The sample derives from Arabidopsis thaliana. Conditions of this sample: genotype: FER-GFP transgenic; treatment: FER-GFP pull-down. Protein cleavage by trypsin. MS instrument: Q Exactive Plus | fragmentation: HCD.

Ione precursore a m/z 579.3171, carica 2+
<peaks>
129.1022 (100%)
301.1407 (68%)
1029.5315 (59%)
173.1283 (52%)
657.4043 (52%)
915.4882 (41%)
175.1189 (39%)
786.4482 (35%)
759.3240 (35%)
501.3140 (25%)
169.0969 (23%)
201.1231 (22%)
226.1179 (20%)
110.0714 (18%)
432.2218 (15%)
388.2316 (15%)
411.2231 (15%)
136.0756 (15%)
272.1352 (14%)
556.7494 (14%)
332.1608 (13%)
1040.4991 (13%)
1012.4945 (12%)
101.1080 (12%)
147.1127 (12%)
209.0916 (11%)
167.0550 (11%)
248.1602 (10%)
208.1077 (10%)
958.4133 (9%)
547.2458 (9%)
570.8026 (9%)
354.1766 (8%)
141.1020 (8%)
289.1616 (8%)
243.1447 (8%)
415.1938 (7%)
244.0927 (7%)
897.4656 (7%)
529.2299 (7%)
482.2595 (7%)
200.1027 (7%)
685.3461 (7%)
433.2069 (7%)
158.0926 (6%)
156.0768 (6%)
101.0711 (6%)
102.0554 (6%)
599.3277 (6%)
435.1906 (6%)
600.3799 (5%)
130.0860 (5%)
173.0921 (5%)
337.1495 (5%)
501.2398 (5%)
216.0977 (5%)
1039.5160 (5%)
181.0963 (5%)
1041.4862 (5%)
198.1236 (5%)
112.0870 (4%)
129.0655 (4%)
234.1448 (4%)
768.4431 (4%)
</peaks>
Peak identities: y1 at 175.1189, y2 at 289.1616, y3 at 388.2316, y4 at 501.3140, y5 at 600.3799, y6 at 657.4043, y7 at 786.4482, y8 at 915.4882, y9 at 1029.5315, b2 at 243.1447, y1-NH3 at 158.0926, y2-NH3 at 272.1352, y7-H2O at 768.4431, b2-NH3 at 226.1179, b3-H2O at 354.1766, a1 at 101.1080, precursor-NH3++ at 570.8026, E immonium at 102.0554, R-NH3 immonium at 112.0870
Sequences that fit:
#1 KNEEGVIVNR	99%
Calculated mass: 1156.6200 Da | Error: -0.3 ppm | Explained intensity: 37% | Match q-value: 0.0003 | Observed mass: 1156.620 Da | Order not shown by the fragments: none